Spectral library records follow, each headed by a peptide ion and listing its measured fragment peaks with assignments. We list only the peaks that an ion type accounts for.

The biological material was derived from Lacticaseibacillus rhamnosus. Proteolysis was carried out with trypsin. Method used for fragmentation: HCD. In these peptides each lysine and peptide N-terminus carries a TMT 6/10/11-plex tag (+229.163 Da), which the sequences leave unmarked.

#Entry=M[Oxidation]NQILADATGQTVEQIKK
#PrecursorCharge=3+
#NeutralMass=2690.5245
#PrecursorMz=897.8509
   ProductMz           RA          Ion
======================================
     230.170         0.12   intact tag
     376.275         0.06           y1
     377.204         0.02           b1
     487.844         0.06        y4^2+
     552.362         0.05        y5^2+
     555.308         0.04     b3-CH4SO
     601.898         0.05        y6^2+
     619.307         0.03           b3
     652.421         0.04        y7^2+
     668.390         0.03     b4-CH4SO
     716.452         0.01        y8^2+
     732.390         0.08           b4
     733.531         0.07           y2
     744.960         0.02        y9^2+
     745.465         0.02 y9^2+ isotope
     781.476         0.03     b5-CH4SO
     795.481         0.03       y10^2+
     831.000         0.08       y11^2+
     845.476         0.04           b5
     846.613         0.05           y3
     852.511         0.03     b6-CH4SO
     876.516         1.00 parent-CH4SO^3+
     888.511         0.02       y12^2+
     889.020         0.03 y12^2+ isotope
     891.847         0.06 parent-H2O^3+
     916.509         0.02           b6
     924.036         0.04       y13^2+
     967.541         0.05     b7-CH4SO
     974.673         0.03           y4
     980.580         0.05       y14^2+
    1031.537         0.04           b7
    1037.115         0.02       y15^2+
    1038.582         0.02     b8-CH4SO
    1103.718         0.08           y5
    1158.174         0.04       y17^2+
    1202.787         0.05           y6
    1303.830         0.02           y7
    1488.909         0.02           y9
    1661.008         0.02          y11
    1847.043         0.02          y13
ID confidence: high, 99%

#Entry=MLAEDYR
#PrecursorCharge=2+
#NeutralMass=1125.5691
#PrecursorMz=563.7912
   ProductMz           RA          Ion
======================================
     136.075         0.09   immonium Y
     158.092         0.04       y1-NH3
     175.119         0.15           y1
     230.170         0.22   intact tag
     321.156         0.05       y2-NH3
     333.216         0.07           a1
     338.182         1.00           y2
     361.209         0.07           b1
     474.296         0.09           b2
     545.331         0.07           b3
     674.370         0.05           b4
     766.373         0.05           y6
     789.403         0.49           b5
     952.463         0.03           b6
ID confidence: fairly high, 95%